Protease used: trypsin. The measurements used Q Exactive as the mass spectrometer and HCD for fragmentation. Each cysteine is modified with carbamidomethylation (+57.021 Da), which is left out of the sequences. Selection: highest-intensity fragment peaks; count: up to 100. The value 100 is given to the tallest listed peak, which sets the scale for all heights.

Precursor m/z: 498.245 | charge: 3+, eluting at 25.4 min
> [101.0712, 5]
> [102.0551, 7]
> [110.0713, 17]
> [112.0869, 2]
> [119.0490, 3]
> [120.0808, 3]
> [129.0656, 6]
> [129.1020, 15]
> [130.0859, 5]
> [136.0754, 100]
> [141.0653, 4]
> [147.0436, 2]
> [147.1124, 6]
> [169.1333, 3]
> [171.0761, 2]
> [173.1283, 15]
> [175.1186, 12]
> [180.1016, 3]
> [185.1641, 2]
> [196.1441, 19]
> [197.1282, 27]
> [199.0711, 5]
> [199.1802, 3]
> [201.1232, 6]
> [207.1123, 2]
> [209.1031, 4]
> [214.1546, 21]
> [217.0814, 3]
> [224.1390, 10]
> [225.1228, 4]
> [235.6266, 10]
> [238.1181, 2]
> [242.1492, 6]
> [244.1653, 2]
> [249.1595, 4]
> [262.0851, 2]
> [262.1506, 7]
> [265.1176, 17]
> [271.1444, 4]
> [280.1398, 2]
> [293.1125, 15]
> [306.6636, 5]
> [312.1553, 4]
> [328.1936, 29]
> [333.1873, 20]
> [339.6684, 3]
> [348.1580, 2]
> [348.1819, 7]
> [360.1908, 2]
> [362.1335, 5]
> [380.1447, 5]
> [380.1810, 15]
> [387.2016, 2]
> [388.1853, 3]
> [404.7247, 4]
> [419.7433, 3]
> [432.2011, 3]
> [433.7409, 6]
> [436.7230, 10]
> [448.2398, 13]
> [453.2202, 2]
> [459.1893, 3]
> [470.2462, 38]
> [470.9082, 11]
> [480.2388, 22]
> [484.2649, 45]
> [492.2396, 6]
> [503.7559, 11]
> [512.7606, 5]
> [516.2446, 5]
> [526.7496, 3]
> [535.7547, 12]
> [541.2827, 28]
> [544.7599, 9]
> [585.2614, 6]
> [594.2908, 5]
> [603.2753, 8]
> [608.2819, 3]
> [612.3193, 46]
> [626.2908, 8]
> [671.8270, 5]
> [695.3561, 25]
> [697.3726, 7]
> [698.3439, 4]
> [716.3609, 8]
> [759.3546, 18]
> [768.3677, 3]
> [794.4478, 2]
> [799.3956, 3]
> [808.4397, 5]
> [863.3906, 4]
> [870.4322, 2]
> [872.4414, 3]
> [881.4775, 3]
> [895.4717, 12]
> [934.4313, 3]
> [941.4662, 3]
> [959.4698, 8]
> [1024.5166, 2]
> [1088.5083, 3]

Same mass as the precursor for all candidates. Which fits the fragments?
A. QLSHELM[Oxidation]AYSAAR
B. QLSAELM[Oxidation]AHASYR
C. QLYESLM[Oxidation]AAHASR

Best fit: C
Ion types: b and y; matched: 3 for A, 3 for B and 19 for C.

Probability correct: 0.99
Fragment matches: {"101.07": "a1", "102.06": "imm(E)", "110.07": "imm(H)", "112.09": "imm(R-NH3)", "136.08": "imm(Y)", "173.13": "int(SL-CO)", "175.12": "y1", "199.07": "int(ES-H2O)", "201.12": "int(SL)", "209.10": "int(AH)", "214.15": "a2", "217.08": "int(ES)", "224.14": "b2-H2O", "225.12": "b2-NH3", "235.63": "y4++", "242.15": "b2", "262.15": "y2", "265.12": "int(YE-CO)", "271.14": "y5++", "280.14": "int(AAH)", "293.11": "int(YE)", "306.66": "y6++", "333.19": "y3", "348.16": "int(SLM[Oxidation])", "348.18": "y7-CH4SO++", "362.13": "int(YES-H2O)", "380.14": "int(YES)", "380.18": "y7++", "387.20": "b3-H2O", "388.19": "b3-NH3", "404.72": "y8-CH4SO++", "436.72": "y8++", "448.24": "y9-CH4SO++", "453.22": "y4-NH3", "470.25": "y4", "480.24": "y9++", "492.24": "precursor-H2O+++", "512.76": "y10-CH4SO++", "516.24": "b4-H2O", "535.75": "y10-H2O++", "541.28": "y5", "544.76": "y10++", "594.29": "y11-CH4SO++", "603.28": "b5-H2O", "612.32": "y6", "626.29": "y11++", "695.36": "y7-CH4SO", "716.36": "b6-H2O", "759.35": "y7", "808.44": "y8-CH4SO", "863.39": "b7-H2O", "872.44": "y8", "895.47": "y9-CH4SO", "934.43": "b8-H2O", "941.47": "y9-H2O", "959.47": "y9", "1024.52": "y10-CH4SO", "1088.51": "y10"}